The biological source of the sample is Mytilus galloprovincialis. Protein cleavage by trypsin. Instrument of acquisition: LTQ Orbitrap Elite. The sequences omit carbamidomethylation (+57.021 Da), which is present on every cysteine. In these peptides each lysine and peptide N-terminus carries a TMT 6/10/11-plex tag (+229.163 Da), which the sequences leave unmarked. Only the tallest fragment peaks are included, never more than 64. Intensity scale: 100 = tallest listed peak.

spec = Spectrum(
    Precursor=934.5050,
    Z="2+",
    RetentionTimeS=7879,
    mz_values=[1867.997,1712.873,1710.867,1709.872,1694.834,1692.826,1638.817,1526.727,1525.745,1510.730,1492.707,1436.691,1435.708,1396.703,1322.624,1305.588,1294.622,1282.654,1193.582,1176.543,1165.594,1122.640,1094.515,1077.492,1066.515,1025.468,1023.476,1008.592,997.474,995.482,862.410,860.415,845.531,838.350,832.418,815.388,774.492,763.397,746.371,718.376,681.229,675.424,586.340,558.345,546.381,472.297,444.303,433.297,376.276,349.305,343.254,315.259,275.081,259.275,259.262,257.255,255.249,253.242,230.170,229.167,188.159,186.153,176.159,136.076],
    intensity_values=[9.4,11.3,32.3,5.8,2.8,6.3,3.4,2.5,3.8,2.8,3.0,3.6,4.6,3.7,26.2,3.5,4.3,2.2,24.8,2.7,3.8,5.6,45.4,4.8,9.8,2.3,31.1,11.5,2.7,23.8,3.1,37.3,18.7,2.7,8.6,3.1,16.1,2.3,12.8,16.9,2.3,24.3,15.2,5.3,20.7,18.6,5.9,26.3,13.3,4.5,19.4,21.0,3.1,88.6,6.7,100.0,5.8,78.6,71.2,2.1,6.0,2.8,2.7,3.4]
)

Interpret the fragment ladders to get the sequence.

Neutral precursor mass: 1866.995 Da, from m/z 934.5050 at charge 2+.

The y ions, taken from the C-terminus, build up from water plus a proton (19.018):
y1 376.276: +357.258 = K(+229.16)
y2 433.297: +57.021 = G
y3 546.381: +113.084 = L/I
y4 675.424: +129.043 = E
y5 774.492: +99.068 = V
y6 845.531: +71.039 = A
y7 1008.592: +163.061 = Y
y8 1122.640: +114.048 = N
y10 1396.703: +274.063 = a gap that may be C(+57.02) + N (this step gives no order)
y11 1525.745: +129.042 = E
From the end of the y ladder to the whole peptide (MH+): 342.26 = L/I with the terminal +229.16

In the b series, reading runs from the N-terminus and begins at a proton (1.007):
b1 343.254: +342.247 = L/I with the terminal +229.16
b2 472.297: +129.043 = E
b3 586.340: +114.043 = N
b4 746.371: +160.031 = C(+57.02)
b5 860.415: +114.044 = N
b6 1023.476: +163.061 = Y
b7 1094.515: +71.039 = A
b8 1193.582: +99.067 = V
b9 1322.624: +129.042 = E
b10 1435.708: +113.084 = L/I
Delta mass, final b ion to full peptide (MH+ minus water): 414.28 = a gap that may be G + K(+229.16) (this step gives no order)

The matched sequence, LENCNYAVELGK, has a theoretical mass of 1866.992 Da. The masses do not tell L from I, so that choice is not read from the ladders.

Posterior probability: 0.99
Peak labels: y1 (376.276), y2 (433.297), y3 (546.381), y4 (675.424), y5 (774.492), y6 (845.531), y7 (1008.592), y8 (1122.640), y10 (1396.703), y11 (1525.745), b1 (343.254), b2 (472.297), b3 (586.340), b4 (746.371), b5 (860.415), b6 (1023.476), b7 (1094.515), b8 (1193.582), b9 (1322.624), b10 (1435.708), b7-NH3 (1077.492), b9-NH3 (1305.588), a1 (315.259), a2 (444.303), a3 (558.345), a4 (718.376), a5 (832.418), a6 (995.482), a7 (1066.515), a8 (1165.594), a9 (1294.622), parent (1867.997), int NC (275.081), immonium Y (136.076), cleaved tag (230.170)